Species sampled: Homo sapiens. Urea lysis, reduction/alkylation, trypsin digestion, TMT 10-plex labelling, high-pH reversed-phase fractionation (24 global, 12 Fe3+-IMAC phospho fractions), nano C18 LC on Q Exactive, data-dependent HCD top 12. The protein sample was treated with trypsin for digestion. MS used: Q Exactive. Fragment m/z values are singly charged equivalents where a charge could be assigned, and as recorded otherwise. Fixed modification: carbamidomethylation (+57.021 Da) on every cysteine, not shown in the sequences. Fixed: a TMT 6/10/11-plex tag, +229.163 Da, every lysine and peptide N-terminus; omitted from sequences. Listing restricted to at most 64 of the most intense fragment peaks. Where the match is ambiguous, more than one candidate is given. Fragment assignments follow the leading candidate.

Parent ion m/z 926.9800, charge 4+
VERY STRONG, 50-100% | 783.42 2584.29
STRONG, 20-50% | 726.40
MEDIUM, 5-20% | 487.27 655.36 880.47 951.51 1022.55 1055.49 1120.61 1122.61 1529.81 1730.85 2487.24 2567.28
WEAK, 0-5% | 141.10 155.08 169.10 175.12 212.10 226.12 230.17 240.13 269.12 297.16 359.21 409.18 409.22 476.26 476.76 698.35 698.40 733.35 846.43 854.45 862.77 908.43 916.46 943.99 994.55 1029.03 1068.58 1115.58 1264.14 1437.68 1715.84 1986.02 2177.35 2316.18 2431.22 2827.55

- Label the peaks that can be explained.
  [(2584.29, "y26"), (783.42, "b6"), (726.40, "b5"), (1022.55, "b9"), (1055.49, "y9"), (2487.24, "y25"), (655.36, "b4"), (487.27, "b2"), (880.47, "b7"), (2567.28, "y26-NH3"), (1730.85, "y16"), (951.51, "b8"), (226.12, "internal QP"), (1437.68, "y13"), (169.10, "internal PA"), (175.12, "y1"), (155.08, "internal GP"), (2316.18, "y22"), (994.55, "a9"), (359.21, "b1"), (1986.02, "y18"), (409.22, "y3"), (1029.03, "y19^2"), (240.13, "internal PAA"), (698.40, "a5"), (230.17, "whole tag"), (269.12, "internal PGGG"), (297.16, "internal QPA"), (943.99, "y17^2"), (212.10, "internal PGG"), (141.10, "internal PA-CO"), (908.43, "y8")]

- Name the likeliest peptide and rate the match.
  EQPAAGPAAVPGGGSATAVRPPVPAVDFGNAQEAYR, high, 99%

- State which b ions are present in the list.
  b1, b2, b4, b5, b6, b7, b8 and b9.

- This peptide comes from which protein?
  Proline dehydrogenase 1, mitochondrial (PRODH, O43272), residues 28 to 63.

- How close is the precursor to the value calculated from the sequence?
  Referenced to the computed m/z of 926.9800, the error is 0.0 ppm.

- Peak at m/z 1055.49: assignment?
  Ion y9 is the peak at m/z 1055.49: the last 9 residues (FGNAQEAYR), charge 1+.